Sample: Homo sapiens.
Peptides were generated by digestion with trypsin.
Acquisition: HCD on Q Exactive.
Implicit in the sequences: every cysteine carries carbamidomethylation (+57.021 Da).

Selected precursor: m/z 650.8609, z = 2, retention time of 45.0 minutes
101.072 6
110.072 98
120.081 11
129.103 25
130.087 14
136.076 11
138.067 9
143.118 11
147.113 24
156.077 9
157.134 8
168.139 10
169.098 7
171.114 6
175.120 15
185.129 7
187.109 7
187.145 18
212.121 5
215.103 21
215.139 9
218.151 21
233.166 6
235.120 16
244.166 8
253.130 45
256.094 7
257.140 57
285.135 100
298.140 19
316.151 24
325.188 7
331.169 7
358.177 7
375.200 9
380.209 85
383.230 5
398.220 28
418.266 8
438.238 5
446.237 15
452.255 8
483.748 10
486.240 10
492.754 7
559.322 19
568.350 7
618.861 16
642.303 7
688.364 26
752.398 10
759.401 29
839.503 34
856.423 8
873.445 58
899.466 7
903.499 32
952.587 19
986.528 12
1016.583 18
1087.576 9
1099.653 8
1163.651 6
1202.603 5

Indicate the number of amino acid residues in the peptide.
Length: 11 residues.

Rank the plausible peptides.
* HFLPM(ox)LQTVAK - confident

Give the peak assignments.
285.14 (b2), 110.07 (Imm-H), 380.21 (b3-H2O), 257.14 (a2), 839.50 (y8-CH4SO), 903.50 (y8), 398.22 (b3), 129.10 (y1-H2O), 147.11 (y1), 218.15 (y2), 952.59 (y9-CH4SO), 1016.58 (y9), 618.86 (precursor-CH4SO(2+)), 130.09 (y1-NH3), 143.12 (VA-CO internal), 120.08 (Imm-F), 483.75 (b8-H2O(2+)), 486.24 (PM(ox)LQ internal), 452.26 (y8(2+)), 1099.65 (y10-CH4SO), 418.27 (y4), 492.75 (b8(2+)), 642.30 (b5), 101.07 (Imm-Q), 1163.65 (y10), 171.11 (VA internal)

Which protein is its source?
Myosin light polypeptide 6 (MYL6, P60660), residues 69 to 79.

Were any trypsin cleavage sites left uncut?
No missed cleavages.

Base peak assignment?
m/z 285.135 is identified as b2, representing the first 2 residues (HF), charge 1+.